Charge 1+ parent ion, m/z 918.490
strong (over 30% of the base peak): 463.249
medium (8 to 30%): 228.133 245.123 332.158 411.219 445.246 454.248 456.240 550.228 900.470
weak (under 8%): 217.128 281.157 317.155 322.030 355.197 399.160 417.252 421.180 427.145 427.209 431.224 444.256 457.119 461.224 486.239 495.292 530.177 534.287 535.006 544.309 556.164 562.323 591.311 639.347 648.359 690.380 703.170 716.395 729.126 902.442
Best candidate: VEVGAPFSL
Match confidence: 0.90
Other contenders: DLVQLM(+15.99)AL - 0.05
PTMs: none
Formula: C43H67N9O13
Bonds covered: 4 of 8
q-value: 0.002
Species: Homo sapiens
Precursor neutral mass: 917.483 Da
Residues the ladder does not order: V1-E2, P6-L9
Explained peaks (top candidate): 217.128 is internal PF-CO, 228.133 is internal VGA, 245.123 is internal PF, 332.158 is internal PFS, 445.246 is y4-H2O, 456.240 is b5, 463.249 is y4, 534.287 is y5, 591.311 is y6, 690.380 is y7, 900.470 is precursor-H2O

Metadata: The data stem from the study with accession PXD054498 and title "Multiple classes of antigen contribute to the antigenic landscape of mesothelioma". The sample derives from Homo sapiens. Sample details: material: pleural effusion cells; clinical group: epithelioid malignant pleural mesothelioma; extract: HLA class I peptides (W6/32 immunoprecipitation). Proteolytic digestion was not part of the sample preparation. MS used: Bruker Daltonics timsTOF series.